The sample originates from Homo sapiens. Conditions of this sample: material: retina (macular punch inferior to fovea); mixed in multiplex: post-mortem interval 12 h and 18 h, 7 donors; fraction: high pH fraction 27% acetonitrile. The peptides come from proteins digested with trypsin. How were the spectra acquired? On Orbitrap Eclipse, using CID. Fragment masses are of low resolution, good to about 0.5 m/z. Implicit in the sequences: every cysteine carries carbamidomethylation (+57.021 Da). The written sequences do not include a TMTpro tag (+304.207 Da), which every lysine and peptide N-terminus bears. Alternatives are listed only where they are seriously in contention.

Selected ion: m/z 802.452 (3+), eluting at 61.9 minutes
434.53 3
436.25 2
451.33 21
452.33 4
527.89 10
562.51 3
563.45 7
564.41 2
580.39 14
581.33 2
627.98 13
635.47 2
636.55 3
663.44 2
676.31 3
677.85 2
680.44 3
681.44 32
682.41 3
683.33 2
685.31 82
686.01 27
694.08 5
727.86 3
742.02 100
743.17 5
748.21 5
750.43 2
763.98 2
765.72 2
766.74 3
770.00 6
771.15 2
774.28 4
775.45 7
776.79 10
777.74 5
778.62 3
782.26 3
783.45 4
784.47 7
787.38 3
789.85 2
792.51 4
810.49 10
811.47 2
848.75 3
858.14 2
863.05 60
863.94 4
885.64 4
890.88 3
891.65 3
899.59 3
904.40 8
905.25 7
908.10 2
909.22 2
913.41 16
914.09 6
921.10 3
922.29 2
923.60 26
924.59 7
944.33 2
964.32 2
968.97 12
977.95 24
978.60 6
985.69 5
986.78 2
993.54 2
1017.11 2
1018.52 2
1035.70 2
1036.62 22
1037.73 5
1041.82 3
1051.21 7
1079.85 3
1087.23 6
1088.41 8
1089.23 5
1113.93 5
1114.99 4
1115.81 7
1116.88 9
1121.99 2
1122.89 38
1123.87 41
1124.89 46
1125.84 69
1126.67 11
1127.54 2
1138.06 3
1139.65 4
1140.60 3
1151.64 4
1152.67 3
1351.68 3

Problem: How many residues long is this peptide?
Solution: 13 residues.

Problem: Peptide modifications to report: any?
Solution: No reportable modification.

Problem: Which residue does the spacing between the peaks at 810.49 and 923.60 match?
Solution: Observed 113.11, residue mass 113.08, matched to leucine or isoleucine (L/I).

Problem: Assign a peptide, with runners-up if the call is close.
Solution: MKGEAEDILETEK
Est. probability: 99%

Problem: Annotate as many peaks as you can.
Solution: b1 at 436.25, y1 at 451.33, y1 M+1 at 452.33, b4^2+ at 527.89, y2 at 580.39, y2 M+1 at 581.33, b6^2+ at 627.98, y3-H2O at 663.44, y3 at 681.44, y3 M+1 at 682.41, b7^2+ at 685.31, b8^2+ at 742.02, y4-H2O at 792.51, y4 at 810.49, y4 M+1 at 811.47, b10^2+ at 863.05, b11^2+ at 913.41, y5 at 923.60, y5 M+1 at 924.59, b12-H2O^2+ at 968.97, b12^2+ at 977.95, y6 at 1036.62, y6 M+1 at 1037.73, b5 at 1125.84, b5 M+1 at 1126.67, y7 at 1151.64, y7 M+1 at 1152.67

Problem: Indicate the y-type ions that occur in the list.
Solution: y1, y2, y3, y4, y5, y6 and y7.

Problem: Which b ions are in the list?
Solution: b1, b4, b5, b6, b7, b8, b10, b11 and b12.

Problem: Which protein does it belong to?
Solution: Plasminogen receptor (KT) (PLGRKT, Q9HBL7), residues 106 to 118.